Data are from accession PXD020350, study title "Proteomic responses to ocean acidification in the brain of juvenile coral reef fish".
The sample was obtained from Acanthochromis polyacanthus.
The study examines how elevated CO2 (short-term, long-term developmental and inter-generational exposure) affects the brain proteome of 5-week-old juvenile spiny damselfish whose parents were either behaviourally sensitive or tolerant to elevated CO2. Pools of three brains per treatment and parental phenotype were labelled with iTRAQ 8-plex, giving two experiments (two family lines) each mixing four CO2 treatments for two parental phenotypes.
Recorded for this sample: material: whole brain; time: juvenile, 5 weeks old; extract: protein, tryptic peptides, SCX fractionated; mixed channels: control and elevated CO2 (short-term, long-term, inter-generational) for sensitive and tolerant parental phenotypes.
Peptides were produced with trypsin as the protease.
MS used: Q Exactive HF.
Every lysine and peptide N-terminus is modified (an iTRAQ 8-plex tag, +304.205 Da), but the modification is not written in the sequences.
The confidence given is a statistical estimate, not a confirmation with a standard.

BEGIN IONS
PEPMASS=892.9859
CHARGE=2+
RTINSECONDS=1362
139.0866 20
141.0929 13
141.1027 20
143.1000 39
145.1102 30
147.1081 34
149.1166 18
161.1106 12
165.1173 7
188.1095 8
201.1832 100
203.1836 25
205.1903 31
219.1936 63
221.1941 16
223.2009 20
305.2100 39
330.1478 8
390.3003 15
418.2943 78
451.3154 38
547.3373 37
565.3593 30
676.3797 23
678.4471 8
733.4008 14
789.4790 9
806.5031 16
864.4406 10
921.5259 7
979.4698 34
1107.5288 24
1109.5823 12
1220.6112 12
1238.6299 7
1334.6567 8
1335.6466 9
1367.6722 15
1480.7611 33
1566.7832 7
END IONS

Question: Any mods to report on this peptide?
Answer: No.

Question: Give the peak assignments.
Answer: 451.3154 = y1 +K; 565.3593 = y2 +N; 678.4471 = y3 +I; 806.5031 = y4 +Q; 921.5259 = y5 +D; 1109.5823 = y7 +GM; 1238.6299 = y8 +E; 1367.6722 = y9 +E; 418.2943 = b1 +I; 547.3373 = b2 +E; 676.3797 = b3 +E; 733.4008 = b4 +G; 864.4406 = b5 +M; 979.4698 = b6 +D; 1107.5288 = b7 +Q; 1220.6112 = b8 +I; 1334.6567 = b9 +N; 789.4790 = y4-NH3; 390.3003 = a1; 305.2100 = tag ion

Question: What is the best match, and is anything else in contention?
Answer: IEEGMDQINK
Confidence in the match: very strong

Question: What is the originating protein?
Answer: Multifunctional fusion protein (A0A3Q1G6R5), residues 60 to 69 (shared; other genes: 1).

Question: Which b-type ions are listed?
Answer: b1, b2, b3, b4, b5, b6, b7, b8 and b9.